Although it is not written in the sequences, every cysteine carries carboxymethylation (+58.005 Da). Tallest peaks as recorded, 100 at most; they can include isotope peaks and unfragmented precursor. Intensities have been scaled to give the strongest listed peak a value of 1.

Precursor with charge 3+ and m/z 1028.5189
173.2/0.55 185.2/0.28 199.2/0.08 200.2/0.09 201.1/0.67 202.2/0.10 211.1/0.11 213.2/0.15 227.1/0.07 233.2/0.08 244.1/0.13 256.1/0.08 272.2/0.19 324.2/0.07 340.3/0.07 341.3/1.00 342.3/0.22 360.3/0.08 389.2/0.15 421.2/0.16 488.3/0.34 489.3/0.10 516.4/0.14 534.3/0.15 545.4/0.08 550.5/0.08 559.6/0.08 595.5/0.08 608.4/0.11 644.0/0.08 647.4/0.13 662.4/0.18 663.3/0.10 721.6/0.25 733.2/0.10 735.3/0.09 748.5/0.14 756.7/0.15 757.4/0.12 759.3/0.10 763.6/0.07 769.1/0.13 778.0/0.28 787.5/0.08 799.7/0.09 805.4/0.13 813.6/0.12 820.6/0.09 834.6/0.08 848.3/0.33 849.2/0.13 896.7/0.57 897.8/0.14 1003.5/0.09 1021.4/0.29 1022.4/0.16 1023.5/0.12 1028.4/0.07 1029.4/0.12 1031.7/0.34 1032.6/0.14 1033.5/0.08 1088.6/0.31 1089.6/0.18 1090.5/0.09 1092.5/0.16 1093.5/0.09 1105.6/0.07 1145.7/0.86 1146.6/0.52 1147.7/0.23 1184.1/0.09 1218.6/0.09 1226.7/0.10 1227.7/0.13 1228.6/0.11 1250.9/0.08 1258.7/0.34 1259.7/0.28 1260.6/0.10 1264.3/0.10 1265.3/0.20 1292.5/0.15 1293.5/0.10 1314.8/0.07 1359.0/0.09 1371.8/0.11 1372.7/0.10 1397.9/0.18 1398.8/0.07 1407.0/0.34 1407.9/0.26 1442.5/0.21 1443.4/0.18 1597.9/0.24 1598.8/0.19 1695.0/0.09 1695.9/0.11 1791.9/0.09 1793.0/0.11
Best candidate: TVAPSTCSKPTCPPPELLGGPSVFIFPPK
ID confidence: 0.99
Modifications: only the fixed ones
Elemental formula: C141H219N31O42S2
Mass error: -1.5 ppm
Cleavages seen: 17 of 28
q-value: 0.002
Stretches of unproven order: T1-V2, P4-S5, K9-C12, P15-E16, P21-V23, F24-I25, P27-K29
Fragment assignments:
* 341.3 = y3
* 1145.7 = y11
* 201.1 = b2
* 896.7 = y17(2+)
* 173.2 = a2
* 1146.6 = y11 13C
* 1407.0 = y26(2+)
* 1258.7 = y12
* 488.3 = y4
* 1031.7 = y9
* 848.3 = y16(2+)
* 1088.6 = y10
* 1259.7 = y12 13C
* 1597.9 = y15
* 1442.5 = y27(2+)
* 1598.8 = y15 13C
* 272.2 = b3
* 1089.6 = y10 13C
* 1397.9 = y26-H2O(2+)
* 1292.5 = b12
* 748.5 = y6
* 1032.6 = y9 13C
* 244.1 = y2 or a3
* 805.4 = b8
* 1695.9 = y16 13C
* 1793.0 = y17 13C
* 1371.8 = y13
* 1264.3 = y23(2+)
* 489.3 = y4 13C
* 1372.7 = y13 13C
* 1293.5 = b12 13C
* 1695.0 = y16
* 1791.9 = y17
* 799.7 = y15(2+)
* 1184.1 = y22(2+)
* 1314.8 = y24(2+)
* 324.2 = y3-NH3
* 227.1 = y2-NH3

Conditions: Protein cleavage by trypsin. Setup: Orbitrap Fusion Lumos, HCD. Fragment m/z values are accurate only to about 0.5.